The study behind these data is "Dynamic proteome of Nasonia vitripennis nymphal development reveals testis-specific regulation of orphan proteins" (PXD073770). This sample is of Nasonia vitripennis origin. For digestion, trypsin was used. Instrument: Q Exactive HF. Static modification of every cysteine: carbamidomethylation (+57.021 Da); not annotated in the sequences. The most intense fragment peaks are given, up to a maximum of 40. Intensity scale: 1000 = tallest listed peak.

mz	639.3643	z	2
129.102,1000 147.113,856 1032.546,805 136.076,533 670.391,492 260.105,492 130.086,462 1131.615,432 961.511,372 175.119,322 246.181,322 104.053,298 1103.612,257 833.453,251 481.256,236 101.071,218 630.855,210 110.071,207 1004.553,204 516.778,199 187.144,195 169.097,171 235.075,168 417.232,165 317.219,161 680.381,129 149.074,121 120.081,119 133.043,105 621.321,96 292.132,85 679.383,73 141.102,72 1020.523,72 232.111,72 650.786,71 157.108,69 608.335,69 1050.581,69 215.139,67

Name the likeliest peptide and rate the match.
RLGLTEYQAVK
Conf.: 99%

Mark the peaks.
129.10  y1-H2O
147.11  y1
1032.55  b9
136.08  immonium Y
670.39  b6
130.09  y1-NH3
1131.62  b10
961.51  b8
246.18  y2
1103.61  y10-H2O
833.45  b7
481.26  b8²⁺
101.07  immonium Q
630.86  prec-NH3²⁺
1004.55  a9
516.78  b9²⁺
187.14  internal LT-CO
417.23  b7²⁺
317.22  y3
292.13  internal YQ
608.34  y5
215.14  internal LT

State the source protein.
arginine kinase (A0A7M7QZS6), residues 376 to 386; it is shared, with other genes numbering 2.

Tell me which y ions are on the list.
y1, y2, y3 and y5.